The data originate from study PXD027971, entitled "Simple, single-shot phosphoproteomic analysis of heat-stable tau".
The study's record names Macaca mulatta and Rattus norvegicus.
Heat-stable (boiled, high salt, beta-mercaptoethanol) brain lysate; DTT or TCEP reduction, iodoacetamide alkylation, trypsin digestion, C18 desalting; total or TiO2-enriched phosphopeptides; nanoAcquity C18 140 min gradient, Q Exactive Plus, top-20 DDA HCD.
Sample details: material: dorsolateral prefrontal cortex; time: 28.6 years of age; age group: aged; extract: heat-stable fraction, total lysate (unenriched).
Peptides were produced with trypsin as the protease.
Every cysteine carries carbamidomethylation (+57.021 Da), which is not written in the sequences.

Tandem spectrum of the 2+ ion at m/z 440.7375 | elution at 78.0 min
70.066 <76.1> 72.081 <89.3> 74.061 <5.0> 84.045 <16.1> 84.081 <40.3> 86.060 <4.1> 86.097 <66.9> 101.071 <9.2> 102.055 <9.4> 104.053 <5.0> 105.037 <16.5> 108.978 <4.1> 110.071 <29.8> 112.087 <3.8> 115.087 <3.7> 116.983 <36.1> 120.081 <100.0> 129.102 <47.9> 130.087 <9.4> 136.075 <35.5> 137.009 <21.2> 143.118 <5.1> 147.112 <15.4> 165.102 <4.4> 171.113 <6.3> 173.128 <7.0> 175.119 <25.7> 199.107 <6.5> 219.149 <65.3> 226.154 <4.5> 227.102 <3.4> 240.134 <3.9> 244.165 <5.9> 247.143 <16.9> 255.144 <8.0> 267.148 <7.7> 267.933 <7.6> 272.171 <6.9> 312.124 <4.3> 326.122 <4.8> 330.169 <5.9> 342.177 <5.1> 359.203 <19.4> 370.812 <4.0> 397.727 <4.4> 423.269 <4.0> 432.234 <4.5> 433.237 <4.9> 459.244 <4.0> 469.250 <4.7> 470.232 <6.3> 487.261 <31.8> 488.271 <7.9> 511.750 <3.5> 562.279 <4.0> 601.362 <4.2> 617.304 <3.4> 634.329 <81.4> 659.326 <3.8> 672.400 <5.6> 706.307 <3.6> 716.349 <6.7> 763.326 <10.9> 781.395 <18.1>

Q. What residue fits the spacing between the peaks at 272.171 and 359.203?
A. For a gap of 87.032, the match is serine (S), with residue mass 87.032.

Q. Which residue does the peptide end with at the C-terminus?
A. Arginine, written R.

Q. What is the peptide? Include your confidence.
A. VFFQSPR (0.99)

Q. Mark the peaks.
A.
immonium P	70.066
immonium V	72.081
immonium Q-NH3	84.045
immonium Q	101.071
immonium R-NH3	112.087
immonium F	120.081
y1	175.119
a2	219.149
b2	247.143
y2-NH3	255.144
y2	272.171
y3-NH3	342.177
y3	359.203
y4-H2O	469.250
y4-NH3	470.232
y4	487.261
y5-NH3	617.304
y5	634.329
y6	781.395

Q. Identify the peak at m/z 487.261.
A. Identity of m/z 487.261: y4 - the last 4 residues (QSPR), charge 1+.